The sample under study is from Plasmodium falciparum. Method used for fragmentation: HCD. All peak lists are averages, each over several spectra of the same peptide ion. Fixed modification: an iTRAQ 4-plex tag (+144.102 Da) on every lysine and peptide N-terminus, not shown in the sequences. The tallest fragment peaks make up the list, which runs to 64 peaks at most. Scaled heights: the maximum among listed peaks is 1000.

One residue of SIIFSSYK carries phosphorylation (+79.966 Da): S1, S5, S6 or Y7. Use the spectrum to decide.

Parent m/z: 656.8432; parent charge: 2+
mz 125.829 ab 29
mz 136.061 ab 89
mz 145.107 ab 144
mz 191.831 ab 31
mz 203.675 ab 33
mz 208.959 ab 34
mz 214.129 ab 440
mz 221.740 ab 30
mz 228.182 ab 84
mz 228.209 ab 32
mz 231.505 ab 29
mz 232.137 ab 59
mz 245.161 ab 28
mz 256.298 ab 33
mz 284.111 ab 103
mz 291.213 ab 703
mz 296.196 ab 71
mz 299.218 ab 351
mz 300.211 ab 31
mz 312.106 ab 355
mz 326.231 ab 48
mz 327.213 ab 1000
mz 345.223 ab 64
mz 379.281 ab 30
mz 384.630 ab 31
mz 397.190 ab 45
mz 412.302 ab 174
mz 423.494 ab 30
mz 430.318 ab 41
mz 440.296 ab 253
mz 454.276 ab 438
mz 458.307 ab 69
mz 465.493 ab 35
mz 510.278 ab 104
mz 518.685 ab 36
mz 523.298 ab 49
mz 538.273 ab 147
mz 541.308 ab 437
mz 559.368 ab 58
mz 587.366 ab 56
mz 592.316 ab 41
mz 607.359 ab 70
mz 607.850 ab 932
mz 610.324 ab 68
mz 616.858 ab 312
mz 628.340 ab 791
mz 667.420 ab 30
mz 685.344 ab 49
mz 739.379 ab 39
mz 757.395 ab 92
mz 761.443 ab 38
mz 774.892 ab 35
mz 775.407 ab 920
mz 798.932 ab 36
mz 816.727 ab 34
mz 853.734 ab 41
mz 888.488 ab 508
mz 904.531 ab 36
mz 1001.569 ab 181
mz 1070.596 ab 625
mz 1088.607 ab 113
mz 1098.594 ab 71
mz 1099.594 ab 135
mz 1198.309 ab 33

y4 at 628.340, y5 at 775.407 and y6 at 888.488: consistent with S1, not with S5. Putting the modification on S1 matches y4 at 628.340, y5 at 775.407 and y6 at 888.488; putting it on S6 does not. Judged by y4 at 628.340, y5 at 775.407 and y6 at 888.488, the fit is to S1 and not to Y7. S1 carries the modification: S(ph)IIFSSYK.

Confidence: very high
Peak assignments: 145.107 intact tag, 284.111 a1, 291.213 y1, 312.106 b1, 327.213 b2-98, 397.190 a2, 440.296 b3-98, 454.276 y2, 510.278 a3, 523.298 y3-18, 538.273 b3, 541.308 y3, 587.366 b4-98, 607.850 parent-98^2, 610.324 y4-18, 628.340 y4, 685.344 b4, 757.395 y5-18, 775.407 y5, 888.488 y6, 1001.569 y7